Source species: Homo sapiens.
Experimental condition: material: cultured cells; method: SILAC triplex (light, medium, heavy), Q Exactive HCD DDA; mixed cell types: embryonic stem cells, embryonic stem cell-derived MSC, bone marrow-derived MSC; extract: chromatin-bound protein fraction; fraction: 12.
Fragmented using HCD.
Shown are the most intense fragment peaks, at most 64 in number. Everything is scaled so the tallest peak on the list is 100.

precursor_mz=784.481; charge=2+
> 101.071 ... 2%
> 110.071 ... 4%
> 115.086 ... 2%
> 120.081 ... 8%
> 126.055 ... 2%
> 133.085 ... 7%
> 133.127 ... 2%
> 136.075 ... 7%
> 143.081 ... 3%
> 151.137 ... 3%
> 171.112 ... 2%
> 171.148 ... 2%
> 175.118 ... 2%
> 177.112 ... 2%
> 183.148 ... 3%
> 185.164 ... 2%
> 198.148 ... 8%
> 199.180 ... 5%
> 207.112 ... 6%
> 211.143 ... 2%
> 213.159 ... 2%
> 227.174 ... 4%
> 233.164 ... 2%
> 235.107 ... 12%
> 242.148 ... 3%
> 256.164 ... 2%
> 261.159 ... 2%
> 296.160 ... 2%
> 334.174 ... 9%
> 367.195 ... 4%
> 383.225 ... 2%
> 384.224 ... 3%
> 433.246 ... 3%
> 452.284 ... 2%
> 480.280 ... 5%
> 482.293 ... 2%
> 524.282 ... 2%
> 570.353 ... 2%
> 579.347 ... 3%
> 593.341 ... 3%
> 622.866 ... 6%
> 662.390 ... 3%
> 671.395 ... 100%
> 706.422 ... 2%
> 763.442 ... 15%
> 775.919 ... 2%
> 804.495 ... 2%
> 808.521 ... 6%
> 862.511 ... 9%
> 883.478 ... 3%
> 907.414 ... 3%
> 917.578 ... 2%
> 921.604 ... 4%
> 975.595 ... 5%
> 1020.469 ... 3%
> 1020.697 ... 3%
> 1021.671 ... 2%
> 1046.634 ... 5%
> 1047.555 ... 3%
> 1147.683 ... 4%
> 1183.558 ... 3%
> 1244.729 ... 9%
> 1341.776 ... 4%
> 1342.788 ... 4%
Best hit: LLPPTALVGLITFGR
ID confidence: 0.99
Lower-ranked matches: none
Mods: none
Calculated mass: 1566.9497 Da
Intensity explained: 62%
Backbone bonds with an ion: 10 of 14
Peak identities:
175.118  y1
593.341  y5
706.422  y6
763.442  y7
862.511  y8
975.595  y9
1046.634  y10
1147.683  y11
1244.729  y12
622.866  y12 2+
1341.776  y13
671.395  y13 2+
227.174  b2
662.390  y13-H2O 2+
199.180  a2
171.112  internal GL
183.148  internal LP-CO
185.164  internal LV-CO
211.143  internal LP
213.159  internal LV
296.160  internal PPT
367.195  internal PPTA
383.225  internal PTAL
480.280  internal PPTAL
482.293  internal PTALV
579.347  internal PPTALV
120.081  imm. F
1342.788  y13 13C